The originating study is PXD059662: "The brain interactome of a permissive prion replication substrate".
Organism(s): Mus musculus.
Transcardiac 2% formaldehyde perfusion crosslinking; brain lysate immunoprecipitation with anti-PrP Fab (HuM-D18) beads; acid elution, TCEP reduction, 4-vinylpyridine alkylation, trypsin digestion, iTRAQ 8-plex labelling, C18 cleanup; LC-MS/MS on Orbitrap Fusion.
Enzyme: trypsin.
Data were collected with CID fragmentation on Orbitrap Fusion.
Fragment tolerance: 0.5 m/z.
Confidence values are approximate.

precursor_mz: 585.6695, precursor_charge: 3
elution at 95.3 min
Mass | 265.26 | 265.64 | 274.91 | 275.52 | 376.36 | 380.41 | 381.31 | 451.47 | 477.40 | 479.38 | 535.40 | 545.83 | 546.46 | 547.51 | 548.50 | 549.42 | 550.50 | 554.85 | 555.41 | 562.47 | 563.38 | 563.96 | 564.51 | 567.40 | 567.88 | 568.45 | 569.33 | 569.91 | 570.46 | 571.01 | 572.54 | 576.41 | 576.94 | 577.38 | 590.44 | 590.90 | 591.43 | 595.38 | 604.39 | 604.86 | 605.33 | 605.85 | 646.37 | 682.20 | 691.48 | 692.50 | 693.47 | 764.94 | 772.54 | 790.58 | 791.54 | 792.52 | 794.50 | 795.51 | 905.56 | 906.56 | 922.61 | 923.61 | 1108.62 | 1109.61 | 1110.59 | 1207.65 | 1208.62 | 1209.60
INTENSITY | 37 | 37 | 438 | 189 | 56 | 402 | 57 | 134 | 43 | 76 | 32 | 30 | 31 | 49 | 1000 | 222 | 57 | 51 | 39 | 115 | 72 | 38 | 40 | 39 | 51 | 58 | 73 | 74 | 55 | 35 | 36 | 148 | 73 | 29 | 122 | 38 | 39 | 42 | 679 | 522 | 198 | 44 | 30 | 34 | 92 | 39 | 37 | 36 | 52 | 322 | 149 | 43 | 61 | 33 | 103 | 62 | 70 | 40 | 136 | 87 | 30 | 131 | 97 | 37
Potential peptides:
1. LIYATSSLDSGVPK(+304.21) [very strong, 99%]
Modified residues: an iTRAQ 8-plex tag on K14 | Intensity explained: 45% | Bonds covered: 6 of 13 | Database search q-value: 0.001
Annotated peaks: 274.91 y2^2; 451.47 y1; 548.50 y2; 549.42 y2+i; 554.85 b11^2; 562.47 b5; 604.39 b12^2; 764.94 y12^2; 791.54 y5; 792.52 y5+i; 1108.62 b11; 1109.61 b11+i; 1207.65 b12; 1208.62 b12+i